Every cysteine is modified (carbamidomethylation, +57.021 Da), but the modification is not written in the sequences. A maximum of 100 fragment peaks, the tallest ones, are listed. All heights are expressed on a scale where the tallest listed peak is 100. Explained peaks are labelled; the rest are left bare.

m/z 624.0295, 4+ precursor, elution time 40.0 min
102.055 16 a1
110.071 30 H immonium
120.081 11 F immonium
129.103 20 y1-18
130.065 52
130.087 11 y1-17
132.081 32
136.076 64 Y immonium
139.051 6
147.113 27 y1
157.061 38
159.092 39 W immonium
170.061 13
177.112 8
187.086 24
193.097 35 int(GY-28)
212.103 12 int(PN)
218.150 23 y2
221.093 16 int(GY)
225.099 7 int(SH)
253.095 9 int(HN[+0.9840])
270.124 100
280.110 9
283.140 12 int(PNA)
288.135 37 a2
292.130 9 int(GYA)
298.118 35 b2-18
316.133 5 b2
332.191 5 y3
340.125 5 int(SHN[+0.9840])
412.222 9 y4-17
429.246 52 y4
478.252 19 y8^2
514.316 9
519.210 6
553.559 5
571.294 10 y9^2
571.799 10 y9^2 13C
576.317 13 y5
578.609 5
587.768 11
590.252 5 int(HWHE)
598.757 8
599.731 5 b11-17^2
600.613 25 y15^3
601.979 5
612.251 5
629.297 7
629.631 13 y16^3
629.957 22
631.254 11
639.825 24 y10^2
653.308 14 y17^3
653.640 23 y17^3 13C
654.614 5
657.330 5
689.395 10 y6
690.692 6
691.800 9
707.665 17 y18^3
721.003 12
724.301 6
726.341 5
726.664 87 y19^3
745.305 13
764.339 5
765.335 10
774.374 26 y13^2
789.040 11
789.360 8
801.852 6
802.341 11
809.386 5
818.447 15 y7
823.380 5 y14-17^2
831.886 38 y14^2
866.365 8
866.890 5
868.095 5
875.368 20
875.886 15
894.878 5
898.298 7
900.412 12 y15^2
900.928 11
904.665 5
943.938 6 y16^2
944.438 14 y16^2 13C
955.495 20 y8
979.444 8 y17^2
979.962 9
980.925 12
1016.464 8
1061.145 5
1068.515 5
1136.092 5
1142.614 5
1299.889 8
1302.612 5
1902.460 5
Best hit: EWGYASHN[+0.9840]GPDHWHELFPNAK
Match confidence: 99%
Next best: none
Precursor error: -1.8 ppm
Matched intensity: 59%
Bond coverage: 17 of 20
Protein's organism: Homo sapiens
Measured neutral mass: 2492.089 Da
Residues the ladder does not order: E1-W2, G9-D11

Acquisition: In terms of species, the sample is from Homo sapiens. Digest: trypsin. Fragmentation: HCD.